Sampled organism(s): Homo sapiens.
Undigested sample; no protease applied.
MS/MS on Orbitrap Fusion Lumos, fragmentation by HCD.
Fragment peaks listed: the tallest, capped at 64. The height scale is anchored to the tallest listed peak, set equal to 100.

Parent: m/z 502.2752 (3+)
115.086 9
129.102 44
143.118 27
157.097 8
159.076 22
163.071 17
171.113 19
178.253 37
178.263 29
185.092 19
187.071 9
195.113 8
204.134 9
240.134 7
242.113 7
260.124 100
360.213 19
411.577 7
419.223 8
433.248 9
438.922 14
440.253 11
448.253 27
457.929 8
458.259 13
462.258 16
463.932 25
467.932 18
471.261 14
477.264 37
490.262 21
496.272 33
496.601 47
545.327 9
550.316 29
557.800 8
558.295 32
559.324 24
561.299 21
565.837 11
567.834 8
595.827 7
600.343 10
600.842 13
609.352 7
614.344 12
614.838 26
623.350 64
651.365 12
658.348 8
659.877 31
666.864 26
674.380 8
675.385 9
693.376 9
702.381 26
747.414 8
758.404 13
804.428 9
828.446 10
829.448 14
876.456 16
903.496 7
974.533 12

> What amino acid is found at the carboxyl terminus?
Glycine, i.e. G.

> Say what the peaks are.
y3: 260.124
b10 2+: 623.350
prec-NH3 3+: 496.601
prec-H2O 3+: 496.272
y11 2+: 659.877
b9-H2O 2+: 550.316
b10-NH3 2+: 614.838
y12 3+: 463.932
b9 2+: 559.324
a2: 159.076
internal PS: 185.092
y2: 163.071
b7: 876.456
y7: 758.404
y11-NH3 2+: 651.365
b10-H2O 2+: 614.344
y11 3+: 440.253
b2: 187.071
internal PS-CO: 157.097
b6: 747.414
y3-H2O: 242.113
y10 2+: 595.827

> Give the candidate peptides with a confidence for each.
- DAKRYIEKIQPSG (very strong)
Probable second peptide in the scan: VATEKAVELAANTKG, 3+, precursor 501.28. Ions: b2 171.113, y2 204.134, y4 419.223, y5 490.262, y6 561.299, y7 674.380, b8 828.446